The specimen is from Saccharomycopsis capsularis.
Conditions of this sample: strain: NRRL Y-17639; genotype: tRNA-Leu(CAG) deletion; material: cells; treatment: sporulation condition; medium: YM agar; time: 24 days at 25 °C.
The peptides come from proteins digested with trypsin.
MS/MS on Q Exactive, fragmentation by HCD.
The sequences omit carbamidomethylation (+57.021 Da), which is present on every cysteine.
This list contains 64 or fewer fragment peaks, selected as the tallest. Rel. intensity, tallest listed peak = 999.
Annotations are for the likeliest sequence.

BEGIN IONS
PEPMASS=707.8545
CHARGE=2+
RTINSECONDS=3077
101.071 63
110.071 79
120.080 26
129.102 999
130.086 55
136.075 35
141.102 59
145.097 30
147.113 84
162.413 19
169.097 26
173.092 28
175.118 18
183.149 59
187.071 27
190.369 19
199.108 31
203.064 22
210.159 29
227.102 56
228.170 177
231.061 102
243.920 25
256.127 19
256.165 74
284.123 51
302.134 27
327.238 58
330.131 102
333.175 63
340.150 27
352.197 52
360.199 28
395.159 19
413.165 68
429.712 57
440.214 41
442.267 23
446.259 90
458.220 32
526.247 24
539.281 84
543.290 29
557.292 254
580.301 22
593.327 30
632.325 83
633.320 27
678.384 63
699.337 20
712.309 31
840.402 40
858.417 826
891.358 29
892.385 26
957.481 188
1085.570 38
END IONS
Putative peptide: no reliable match
Neutral mass: 1413.694 Da